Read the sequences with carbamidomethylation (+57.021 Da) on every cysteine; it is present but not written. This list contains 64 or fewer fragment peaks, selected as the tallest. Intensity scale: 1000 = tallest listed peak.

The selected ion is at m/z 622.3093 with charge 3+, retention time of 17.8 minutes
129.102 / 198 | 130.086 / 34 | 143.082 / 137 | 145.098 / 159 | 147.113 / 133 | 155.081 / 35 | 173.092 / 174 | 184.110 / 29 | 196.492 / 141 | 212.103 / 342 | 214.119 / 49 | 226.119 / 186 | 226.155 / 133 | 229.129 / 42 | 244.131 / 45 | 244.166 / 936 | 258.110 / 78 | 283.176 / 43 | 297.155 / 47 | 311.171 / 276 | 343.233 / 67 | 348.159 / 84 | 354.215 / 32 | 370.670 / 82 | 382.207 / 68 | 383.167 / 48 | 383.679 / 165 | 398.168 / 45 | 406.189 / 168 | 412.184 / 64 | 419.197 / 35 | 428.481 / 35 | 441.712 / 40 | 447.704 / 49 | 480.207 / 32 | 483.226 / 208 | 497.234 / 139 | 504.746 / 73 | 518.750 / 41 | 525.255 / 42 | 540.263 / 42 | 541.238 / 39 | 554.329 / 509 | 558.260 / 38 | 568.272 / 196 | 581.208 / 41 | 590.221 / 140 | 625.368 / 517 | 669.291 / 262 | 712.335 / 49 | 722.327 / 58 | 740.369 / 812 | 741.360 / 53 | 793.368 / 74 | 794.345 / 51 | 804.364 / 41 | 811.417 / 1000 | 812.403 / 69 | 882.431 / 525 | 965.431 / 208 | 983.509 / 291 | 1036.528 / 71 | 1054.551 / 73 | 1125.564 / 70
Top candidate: GSTHSAQAAATAADAPNVPK
Conf.: 0.99
Modified residues: none | Molecular formula: C77H125N25O29 | Theoretical neutral mass: 1863.9075 Da | Error: -0.8 ppm | Matched intensity: 59% | Bond coverage: 11 of 19 | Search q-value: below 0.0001 | Source protein: J domain-containing protein (SMACR_07415, A0A8S8ZLT3) | Organism: Sordaria macrospora | Measured neutral mass: 1863.906 Da | Residues whose order the peaks leave open: G1-H4, S5-A6, T11-D14, P16-N17
Marked peaks: y1 at 147.113; y2 at 244.166; y3 at 343.233; y5 at 554.329; y6 at 625.368; y10 at 983.509; y11 at 1054.551; b4 at 383.167; b6 at 541.238; b7 at 669.291; b8^2 at 370.670; b9^2 at 406.189; b10^2 at 441.712; y1-H2O at 129.102; y1-NH3 at 130.086; y2-H2O at 226.155; y11-H2O at 1036.528; b8-H2O at 722.327; b9-H2O at 793.368; b9-NH3 at 794.345; b11-H2O at 965.431; b11-H2O^2 at 483.226; b12-H2O^2 at 518.750; internal-AA at 143.082; internal-AT-CO at 145.098; internal-AT-H2O at 155.081; internal-AT at 173.092; internal-PN-CO at 184.110; internal-PN at 212.103; internal-NV at 214.119; internal-AAT-H2O at 226.119; internal-AAT at 244.131; internal-AAD at 258.110; internal-PNV at 311.171; internal-APNV at 382.207; internal-DAPN at 398.168

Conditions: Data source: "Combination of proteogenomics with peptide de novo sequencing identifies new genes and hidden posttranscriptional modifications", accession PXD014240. The specimen is from Sordaria macrospora. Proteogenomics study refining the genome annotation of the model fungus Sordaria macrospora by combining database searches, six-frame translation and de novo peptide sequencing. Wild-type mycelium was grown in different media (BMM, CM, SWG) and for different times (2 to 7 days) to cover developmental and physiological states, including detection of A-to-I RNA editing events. The peptides result from digestion with trypsin.